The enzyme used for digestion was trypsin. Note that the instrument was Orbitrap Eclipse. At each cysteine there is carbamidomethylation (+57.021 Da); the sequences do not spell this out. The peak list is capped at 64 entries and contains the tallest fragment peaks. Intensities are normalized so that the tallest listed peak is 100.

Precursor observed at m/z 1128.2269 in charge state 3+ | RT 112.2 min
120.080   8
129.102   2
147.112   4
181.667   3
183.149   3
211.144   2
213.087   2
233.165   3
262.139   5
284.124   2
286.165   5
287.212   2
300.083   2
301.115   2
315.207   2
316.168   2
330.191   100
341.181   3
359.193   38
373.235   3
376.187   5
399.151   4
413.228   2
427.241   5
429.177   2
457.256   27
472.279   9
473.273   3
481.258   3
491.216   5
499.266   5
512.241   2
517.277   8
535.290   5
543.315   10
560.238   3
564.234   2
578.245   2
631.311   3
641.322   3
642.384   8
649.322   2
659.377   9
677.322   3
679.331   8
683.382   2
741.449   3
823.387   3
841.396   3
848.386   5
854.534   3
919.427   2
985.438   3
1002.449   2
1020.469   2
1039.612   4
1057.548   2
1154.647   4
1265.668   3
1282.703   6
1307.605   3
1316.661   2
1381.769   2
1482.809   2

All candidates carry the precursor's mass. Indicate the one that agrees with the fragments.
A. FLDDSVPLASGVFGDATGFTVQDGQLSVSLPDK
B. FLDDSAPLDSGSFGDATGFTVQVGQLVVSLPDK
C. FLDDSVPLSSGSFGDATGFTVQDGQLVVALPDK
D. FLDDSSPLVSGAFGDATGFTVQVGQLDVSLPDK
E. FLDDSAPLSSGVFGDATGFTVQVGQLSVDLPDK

Candidate C, FLDDSVPLSSGSFGDATGFTVQDGQLVVALPDK. b and y ion matches: 8 for A, 7 for B, 17 for C, 7 for D and 7 for E.

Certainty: secure, 99%
Fragment ions: 120.080 [Imm-F], 129.102 [y1-H2O+], 147.112 [y1+], 233.165 [a2+], 262.139 [y2+], 301.115 [internal QDG], 341.181 [y3-H2O+], 359.193 [y3+], 376.187 [b3+], 429.177 [internal QDGQ], 472.279 [y4+], 491.216 [b4+], 543.315 [y5+], 560.238 [b5-H2O+], 578.245 [b5+], 642.384 [y6+], 649.322 [a6+], 677.322 [b6+], 741.449 [y7+], 854.534 [y8+], 1039.612 [y10+], 1154.647 [y11+], 1265.668 [y12-NH3+], 1282.703 [y12+], 1381.769 [y13+], 1482.809 [y14+]